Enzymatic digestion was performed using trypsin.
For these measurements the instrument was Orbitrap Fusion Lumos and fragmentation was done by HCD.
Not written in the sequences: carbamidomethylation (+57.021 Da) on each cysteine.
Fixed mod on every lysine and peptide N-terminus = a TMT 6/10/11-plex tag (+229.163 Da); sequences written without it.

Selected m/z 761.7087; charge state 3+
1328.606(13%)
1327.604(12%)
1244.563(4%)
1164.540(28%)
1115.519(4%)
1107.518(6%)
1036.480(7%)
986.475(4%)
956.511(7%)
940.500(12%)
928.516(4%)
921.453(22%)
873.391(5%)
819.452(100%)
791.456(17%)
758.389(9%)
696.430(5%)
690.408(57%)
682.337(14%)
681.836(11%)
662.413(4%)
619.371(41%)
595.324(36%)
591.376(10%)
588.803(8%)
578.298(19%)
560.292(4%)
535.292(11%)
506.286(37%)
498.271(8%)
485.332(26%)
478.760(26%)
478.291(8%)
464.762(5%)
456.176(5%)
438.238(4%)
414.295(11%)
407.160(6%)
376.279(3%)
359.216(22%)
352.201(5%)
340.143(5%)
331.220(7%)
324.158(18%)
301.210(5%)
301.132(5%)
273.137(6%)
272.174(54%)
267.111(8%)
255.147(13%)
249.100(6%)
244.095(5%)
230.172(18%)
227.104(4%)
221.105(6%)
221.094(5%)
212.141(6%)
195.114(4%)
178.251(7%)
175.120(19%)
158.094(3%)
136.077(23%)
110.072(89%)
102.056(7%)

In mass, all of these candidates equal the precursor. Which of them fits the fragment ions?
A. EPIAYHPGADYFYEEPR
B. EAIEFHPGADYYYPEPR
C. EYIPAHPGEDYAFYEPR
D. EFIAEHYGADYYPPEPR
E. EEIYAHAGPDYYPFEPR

D

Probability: 99%
Peak annotations: 175.120 = y1, 272.174 = y2, 498.271 = y4, 595.324 = y5, 758.389 = y6, 921.453 = y7, 1036.480 = y8, 1107.518 = y9, 1164.540 = y10, 1327.604 = y11, 359.216 = b1, 506.286 = b2, 619.371 = b3, 690.408 = b4, 819.452 = b5, 956.511 = b6, 478.760 = b6 2+, 560.292 = b7 2+, 588.803 = b8 2+, 681.836 = b10 2+, 158.094 = y1-NH3, 255.147 = y2-NH3, 578.298 = y5-NH3, 331.220 = a1, 478.291 = a2, 591.376 = a3, 662.413 = a4, 791.456 = a5, 928.516 = a6, 195.114 = int(PP), 221.094 = int(YG), 227.104 = int(PE), 244.095 = int(GAD), 249.100 = int(EH-H2O), 267.111 = int(EH), 273.137 = int(HY-CO), 301.132 = int(HY), 324.158 = int(PPE), 407.160 = int(YGAD), 102.056 = immonium E, 110.072 = immonium H, 136.077 = immonium Y, 230.172 = intact tag, 682.337 = b10 2+ 13C, 1328.606 = y11 13C